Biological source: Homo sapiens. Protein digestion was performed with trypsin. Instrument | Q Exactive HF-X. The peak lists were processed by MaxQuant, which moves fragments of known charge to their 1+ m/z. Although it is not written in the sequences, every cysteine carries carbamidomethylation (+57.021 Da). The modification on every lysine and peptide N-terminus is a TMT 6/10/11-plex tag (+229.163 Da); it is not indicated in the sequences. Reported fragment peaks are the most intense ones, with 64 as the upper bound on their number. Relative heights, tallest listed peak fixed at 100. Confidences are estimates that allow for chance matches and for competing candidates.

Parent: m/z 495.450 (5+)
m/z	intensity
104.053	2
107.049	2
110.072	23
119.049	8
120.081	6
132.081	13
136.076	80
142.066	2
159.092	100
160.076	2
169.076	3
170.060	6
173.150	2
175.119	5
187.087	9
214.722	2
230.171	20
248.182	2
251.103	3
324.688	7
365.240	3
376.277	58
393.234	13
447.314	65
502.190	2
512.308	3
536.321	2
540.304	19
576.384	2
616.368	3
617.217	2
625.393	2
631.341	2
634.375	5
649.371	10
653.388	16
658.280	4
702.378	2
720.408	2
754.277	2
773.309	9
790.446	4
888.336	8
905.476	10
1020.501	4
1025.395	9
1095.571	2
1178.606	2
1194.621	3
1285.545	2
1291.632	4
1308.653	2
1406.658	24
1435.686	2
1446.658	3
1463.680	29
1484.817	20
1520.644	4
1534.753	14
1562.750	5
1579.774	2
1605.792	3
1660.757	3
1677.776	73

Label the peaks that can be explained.
376.28 -> y(1) +K, 447.31 -> y(2) +A, 393.23 -> b(1) +Y, 540.30 -> b(2) +F, 653.39 -> b(3) +L, 790.45 -> b(4) +H, 905.48 -> b(5) +D, 1020.50 -> b(6) +D, 1291.63 -> b(8) +RD, 1406.66 -> b(9) +D, 1463.68 -> b(10) +G, 1562.75 -> b(11) +V, 1677.78 -> b(12) +D, 616.37 -> y(3)-NH3, 1446.66 -> b(10)-NH3, 1660.76 -> b(12)-NH3, 365.24 -> a(1), 512.31 -> a(2), 625.39 -> a(3), 1435.69 -> a(10), 1534.75 -> a(11), 502.19 -> int. DDRD, 110.07 -> imm H, 120.08 -> imm F, 136.08 -> imm Y, 159.09 -> imm W, 230.17 -> cleaved tag

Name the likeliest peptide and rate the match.
YFLHDDRDDGVDYWAK
Probability: 99%